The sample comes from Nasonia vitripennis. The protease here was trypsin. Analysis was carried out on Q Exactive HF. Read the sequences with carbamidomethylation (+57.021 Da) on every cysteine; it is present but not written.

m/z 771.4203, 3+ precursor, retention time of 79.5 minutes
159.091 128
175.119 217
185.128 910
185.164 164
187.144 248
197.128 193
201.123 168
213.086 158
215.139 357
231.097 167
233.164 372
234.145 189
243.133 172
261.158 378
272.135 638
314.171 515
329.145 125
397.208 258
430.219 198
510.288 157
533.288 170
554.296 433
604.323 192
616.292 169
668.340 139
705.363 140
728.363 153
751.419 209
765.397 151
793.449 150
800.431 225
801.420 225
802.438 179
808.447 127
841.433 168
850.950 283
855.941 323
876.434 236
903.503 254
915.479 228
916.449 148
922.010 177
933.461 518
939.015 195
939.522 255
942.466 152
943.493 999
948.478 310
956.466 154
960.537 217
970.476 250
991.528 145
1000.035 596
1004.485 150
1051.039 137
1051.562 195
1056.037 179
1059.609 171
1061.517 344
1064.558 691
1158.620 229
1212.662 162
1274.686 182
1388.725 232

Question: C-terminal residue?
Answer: The residue is lysine (K).

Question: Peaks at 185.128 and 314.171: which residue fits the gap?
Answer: The gap amounts to 129.043; the matching residue is glutamate (E) at residue mass 129.043.

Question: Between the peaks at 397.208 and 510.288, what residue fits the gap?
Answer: The separation is 113.080, consistent with leucine or isoleucine (L/I) at residue mass 113.084.

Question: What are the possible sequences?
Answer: ALELGQTAVRDPIFYQLYSK [99%]

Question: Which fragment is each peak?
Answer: {"b2+": 185.128, "y2+": 234.145, "b3+": 314.171, "y3+": 397.208, "y4+": 510.288, "y13++": 800.431, "y6+": 801.420, "y14++": 850.950, "y16++": 943.493, "y7+": 948.478, "y17-NH3++": 991.528, "y17++": 1000.035, "y18-NH3++": 1056.037, "y18++": 1064.558, "y9+": 1158.620}

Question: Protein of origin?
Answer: Uncharacterized protein (A0A7M7PXX6), residues 425 to 444; it is shared, with other genes numbering 2.